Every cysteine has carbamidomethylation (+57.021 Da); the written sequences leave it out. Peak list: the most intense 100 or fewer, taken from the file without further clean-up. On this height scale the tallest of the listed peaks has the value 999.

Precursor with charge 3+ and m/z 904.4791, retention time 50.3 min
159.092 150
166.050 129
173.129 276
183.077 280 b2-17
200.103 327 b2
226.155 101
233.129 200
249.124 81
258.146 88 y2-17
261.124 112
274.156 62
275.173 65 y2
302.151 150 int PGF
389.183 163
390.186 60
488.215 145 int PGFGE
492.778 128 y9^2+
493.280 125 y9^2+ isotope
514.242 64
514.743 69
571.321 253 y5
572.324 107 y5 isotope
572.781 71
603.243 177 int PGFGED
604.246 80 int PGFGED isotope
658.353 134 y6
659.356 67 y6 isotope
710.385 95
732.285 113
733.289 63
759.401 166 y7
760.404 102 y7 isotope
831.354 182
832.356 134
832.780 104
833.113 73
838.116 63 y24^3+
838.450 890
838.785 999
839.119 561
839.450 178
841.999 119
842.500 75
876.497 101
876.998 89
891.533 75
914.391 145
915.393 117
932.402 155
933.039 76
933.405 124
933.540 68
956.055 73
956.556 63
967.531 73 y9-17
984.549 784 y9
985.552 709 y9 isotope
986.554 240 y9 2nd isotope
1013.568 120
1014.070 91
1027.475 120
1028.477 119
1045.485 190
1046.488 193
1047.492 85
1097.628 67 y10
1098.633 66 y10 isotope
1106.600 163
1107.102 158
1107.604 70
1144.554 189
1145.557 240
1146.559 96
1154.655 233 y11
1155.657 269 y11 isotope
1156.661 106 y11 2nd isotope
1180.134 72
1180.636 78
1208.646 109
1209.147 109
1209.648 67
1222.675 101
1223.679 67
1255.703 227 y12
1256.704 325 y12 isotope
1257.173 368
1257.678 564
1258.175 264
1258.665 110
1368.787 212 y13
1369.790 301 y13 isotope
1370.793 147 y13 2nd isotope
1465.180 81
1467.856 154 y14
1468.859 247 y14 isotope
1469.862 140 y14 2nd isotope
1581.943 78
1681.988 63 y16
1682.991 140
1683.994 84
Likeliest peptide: AQPGFGEDEVTIVLTGLPKTSPAQQK (99%)
Calculated mass: 2710.4178 Da
Precursor mass error: -0.8 ppm
Intensity explained: 40%
Backbone bonds with an ion: 12 of 25
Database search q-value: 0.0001

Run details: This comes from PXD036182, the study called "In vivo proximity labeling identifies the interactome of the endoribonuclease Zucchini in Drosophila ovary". Species sampled: Drosophila melanogaster. Sample conditions: material: ovary; genotype: transgenic Zucchini-TurboID; treatment: bait: Zucchini-TurboID; extract: streptavidin-enriched biotinylated peptides. Protein digestion was performed with trypsin. Note that the data were acquired on Orbitrap Eclipse with HCD fragmentation.